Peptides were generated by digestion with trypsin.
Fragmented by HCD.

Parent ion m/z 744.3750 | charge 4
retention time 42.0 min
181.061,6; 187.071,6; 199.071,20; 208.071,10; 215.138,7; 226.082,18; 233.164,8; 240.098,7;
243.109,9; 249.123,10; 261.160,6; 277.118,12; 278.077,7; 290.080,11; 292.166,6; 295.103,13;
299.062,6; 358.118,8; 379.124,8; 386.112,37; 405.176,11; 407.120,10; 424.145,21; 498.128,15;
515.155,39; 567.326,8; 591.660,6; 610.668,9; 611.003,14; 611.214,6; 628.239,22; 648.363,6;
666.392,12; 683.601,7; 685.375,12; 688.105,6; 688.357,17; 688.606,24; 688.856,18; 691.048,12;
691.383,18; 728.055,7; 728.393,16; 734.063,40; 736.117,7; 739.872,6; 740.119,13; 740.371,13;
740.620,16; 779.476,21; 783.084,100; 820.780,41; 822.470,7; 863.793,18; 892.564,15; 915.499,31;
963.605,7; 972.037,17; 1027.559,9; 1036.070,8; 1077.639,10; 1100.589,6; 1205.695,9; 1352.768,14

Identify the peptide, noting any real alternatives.
[-17.0265]-QNC[+57.0215]ELFEQLGEYKFQNALLVRYTK
Reliability: firm

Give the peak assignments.
567.33	y4
666.39	y5
779.48	y6
892.56	y7
963.61	y8
1077.64	y9
1205.70	y10
1352.77	y11
822.47	y13^2
591.66	y14^3
915.50	y15^2
610.67	y15^3
972.04	y16^2
648.36	y16^3
1036.07	y17^2
691.05	y17^3
1100.59	y18^2
734.06	y18^3
783.08	y19^3
820.78	y20^3
863.79	y21^3
688.11	y22^4
226.08	b2
386.11	b3
515.16	b4
628.24	b5
1027.56	y17-17^2
208.07	b2-18
498.13	b4-17
611.21	b5-17
358.12	a3
739.87	precursor-18^4
740.12	precursor-17^4
187.07	int GE
233.16	int LF-28
243.11	int QN
249.12	int FE-28
261.16	int LF
277.12	int FE
290.08	int C[+57.0215]E
292.17	int YK
405.18	int FEQ
611.00	y15^3 iso1
688.36	y22^4 iso1
688.61	y22^4 iso2
688.86	y22^4 iso3
691.38	y17^3 iso1
740.37	precursor-17^4 iso1
740.62	precursor-17^4 iso2